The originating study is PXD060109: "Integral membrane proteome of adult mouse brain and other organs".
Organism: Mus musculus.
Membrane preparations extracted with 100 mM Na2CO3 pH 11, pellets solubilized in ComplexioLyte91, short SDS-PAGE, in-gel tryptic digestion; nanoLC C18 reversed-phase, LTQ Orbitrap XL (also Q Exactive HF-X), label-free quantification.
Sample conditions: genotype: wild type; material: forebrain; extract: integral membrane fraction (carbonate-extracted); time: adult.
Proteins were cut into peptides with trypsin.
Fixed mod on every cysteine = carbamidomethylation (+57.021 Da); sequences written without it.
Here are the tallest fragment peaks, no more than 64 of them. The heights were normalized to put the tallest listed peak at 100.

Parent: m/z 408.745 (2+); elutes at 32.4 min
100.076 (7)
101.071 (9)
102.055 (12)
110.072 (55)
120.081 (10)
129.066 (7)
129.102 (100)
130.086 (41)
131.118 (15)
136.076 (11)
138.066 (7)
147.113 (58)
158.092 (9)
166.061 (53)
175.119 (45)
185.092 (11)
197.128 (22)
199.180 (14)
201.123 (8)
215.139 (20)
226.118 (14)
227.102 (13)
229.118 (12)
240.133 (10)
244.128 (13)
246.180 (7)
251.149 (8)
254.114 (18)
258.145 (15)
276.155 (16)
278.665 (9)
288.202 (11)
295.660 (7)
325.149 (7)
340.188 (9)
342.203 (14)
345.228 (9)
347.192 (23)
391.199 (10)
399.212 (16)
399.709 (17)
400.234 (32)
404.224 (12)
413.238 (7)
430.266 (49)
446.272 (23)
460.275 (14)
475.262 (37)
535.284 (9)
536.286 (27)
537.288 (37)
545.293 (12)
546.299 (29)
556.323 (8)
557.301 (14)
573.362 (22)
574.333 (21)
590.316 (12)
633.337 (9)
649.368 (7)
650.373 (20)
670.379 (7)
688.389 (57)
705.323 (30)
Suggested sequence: KDLLAEK
Confidence: firm, 99%
Bonds covered: 6 of 6
Explained peaks:
100.076 (7) <n/a>
101.071 (9) <n/a>
102.055 (12) <imm(E)>
110.072 (55) <n/a>
120.081 (10) <n/a>
129.066 (7) <n/a>
129.102 (100) <y1-H2O>
130.086 (41) <y1-NH3>
131.118 (15) <n/a>
136.076 (11) <n/a>
138.066 (7) <n/a>
147.113 (58) <y1>
158.092 (9) <n/a>
166.061 (53) <n/a>
175.119 (45) <n/a>
185.092 (11) <n/a>
197.128 (22) <n/a>
199.180 (14) <n/a>
201.123 (8) <n/a>
215.139 (20) <n/a>
226.118 (14) <b2-H2O>
227.102 (13) <b2-NH3>
229.118 (12) <n/a>
240.133 (10) <n/a>
244.128 (13) <b2>
246.180 (7) <n/a>
251.149 (8) <n/a>
254.114 (18) <n/a>
258.145 (15) <y2-H2O>
276.155 (16) <y2>
278.665 (9) <n/a>
288.202 (11) <n/a>
295.660 (7) <n/a>
325.149 (7) <n/a>
340.188 (9) <b3-NH3>
342.203 (14) <int(DLL)>
345.228 (9) <n/a>
347.192 (23) <y3>
391.199 (10) <n/a>
399.212 (16) <n/a>
399.709 (17) <n/a>
400.234 (32) <p-NH3++>
404.224 (12) <n/a>
413.238 (7) <int(DLLA)>
430.266 (49) <n/a>
446.272 (23) <n/a>
460.275 (14) <y4>
475.262 (37) <n/a>
535.284 (9) <n/a>
536.286 (27) <n/a>
537.288 (37) <n/a>
545.293 (12) <n/a>
546.299 (29) <n/a>
556.323 (8) <n/a>
557.301 (14) <n/a>
573.362 (22) <y5>
574.333 (21) <n/a>
590.316 (12) <n/a>
633.337 (9) <n/a>
649.368 (7) <n/a>
650.373 (20) <n/a>
670.379 (7) <b6>
688.389 (57) <y6>
705.323 (30) <n/a>